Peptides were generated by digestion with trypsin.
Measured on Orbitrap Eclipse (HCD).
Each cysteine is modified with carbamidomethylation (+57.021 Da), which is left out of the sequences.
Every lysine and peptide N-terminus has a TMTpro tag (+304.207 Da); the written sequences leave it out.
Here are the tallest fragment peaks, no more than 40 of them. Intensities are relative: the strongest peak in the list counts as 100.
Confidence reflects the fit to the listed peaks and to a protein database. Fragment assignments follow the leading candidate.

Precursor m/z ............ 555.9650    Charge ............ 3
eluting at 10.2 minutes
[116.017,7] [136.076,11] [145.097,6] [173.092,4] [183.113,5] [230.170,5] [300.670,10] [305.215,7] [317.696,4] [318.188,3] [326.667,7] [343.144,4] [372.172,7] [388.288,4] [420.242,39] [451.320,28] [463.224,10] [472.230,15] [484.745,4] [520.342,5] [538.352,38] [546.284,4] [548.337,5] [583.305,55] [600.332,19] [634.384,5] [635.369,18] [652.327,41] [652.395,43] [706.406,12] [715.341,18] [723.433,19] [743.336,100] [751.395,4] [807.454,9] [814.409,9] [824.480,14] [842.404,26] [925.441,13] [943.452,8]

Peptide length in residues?
Number of residues: 9.

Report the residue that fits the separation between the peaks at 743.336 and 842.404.
Gap: 99.068 | Match: valine (V) | Residue mass: 99.068

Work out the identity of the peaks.
451.320 (y1+), 538.352 (y2+), 652.395 (y3+), 723.433 (y4+), 824.480 (y5+), 420.242 (b1+), 583.305 (b2+), 743.336 (b3+), 842.404 (b4+), 943.452 (b5+), 520.342 (y2-H2O+), 634.384 (y3-H2O+), 635.369 (y3-NH3+), 317.696 (y3-H2O++), 318.188 (y3-NH3++), 706.406 (y4-NH3+), 807.454 (y5-NH3+), 925.441 (b5-H2O+), 715.341 (a3+), 814.409 (a4+), 145.097 (internal TA-CO), 173.092 (internal TA), 136.076 (imm Y), 305.215 (tag ion)

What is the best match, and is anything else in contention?
1. DYCVTANSK, 0.99

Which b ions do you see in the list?
b1, b2, b3, b4 and b5.

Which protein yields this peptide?
L-lactate dehydrogenase A chain (Ldha, P06151), residues 82 to 90.

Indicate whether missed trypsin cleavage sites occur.
Zero missed sites.